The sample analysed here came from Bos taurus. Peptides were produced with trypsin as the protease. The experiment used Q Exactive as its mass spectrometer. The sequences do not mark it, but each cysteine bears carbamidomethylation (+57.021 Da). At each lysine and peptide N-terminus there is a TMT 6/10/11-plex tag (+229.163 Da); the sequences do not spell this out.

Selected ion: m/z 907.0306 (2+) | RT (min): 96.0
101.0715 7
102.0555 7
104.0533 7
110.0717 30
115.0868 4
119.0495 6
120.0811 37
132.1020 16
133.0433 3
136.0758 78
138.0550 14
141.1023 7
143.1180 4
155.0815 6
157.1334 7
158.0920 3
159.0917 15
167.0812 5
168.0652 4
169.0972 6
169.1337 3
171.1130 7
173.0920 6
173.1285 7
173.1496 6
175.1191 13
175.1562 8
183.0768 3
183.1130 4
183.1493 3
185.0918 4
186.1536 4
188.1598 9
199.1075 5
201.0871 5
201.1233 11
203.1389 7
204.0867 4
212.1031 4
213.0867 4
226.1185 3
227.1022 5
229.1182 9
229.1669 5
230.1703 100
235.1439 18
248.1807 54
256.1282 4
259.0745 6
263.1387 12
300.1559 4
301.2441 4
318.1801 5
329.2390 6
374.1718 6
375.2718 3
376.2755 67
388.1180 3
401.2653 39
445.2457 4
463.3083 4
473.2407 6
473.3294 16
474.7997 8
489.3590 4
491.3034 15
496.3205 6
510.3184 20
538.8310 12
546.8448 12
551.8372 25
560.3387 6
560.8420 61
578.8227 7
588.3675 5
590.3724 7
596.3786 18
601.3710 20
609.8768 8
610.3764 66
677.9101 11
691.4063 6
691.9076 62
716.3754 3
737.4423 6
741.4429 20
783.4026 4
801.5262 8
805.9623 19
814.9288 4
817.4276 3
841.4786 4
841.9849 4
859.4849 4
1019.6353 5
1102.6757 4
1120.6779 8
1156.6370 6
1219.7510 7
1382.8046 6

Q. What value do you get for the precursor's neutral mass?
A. It is 1812.047 Da, since (m/z − 1.00728) × 2 gives that value.

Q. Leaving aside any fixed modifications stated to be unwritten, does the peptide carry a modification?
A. No.

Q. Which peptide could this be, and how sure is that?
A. {"VKDFATVYVEAI": "near certain"}

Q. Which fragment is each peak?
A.
  132.1020 y1
  203.1389 y2
  329.2390 b1
  801.5262 b3
  1019.6353 b5
  1120.6779 b6
  560.8420 b6²⁺
  1219.7510 b7
  610.3764 b7²⁺
  1382.8046 b8
  691.9076 b8²⁺
  741.4429 b9²⁺
  805.9623 b10²⁺
  841.4786 b11²⁺
  1102.6757 b6-H2O
  551.8372 b6-H2O²⁺
  601.3710 b7-H2O²⁺
  301.2441 a1
  300.1559 int(VEA)
  102.0555 imm(E)
  120.0811 imm(F)
  136.0758 imm(Y)
  230.1703 whole tag
  841.9849 b11²⁺ isotope

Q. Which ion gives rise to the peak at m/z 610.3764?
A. What appears at m/z 610.3764 is b7²⁺, namely the first 7 residues (VKDFATV), charge 2+.

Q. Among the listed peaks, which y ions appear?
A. y1 and y2.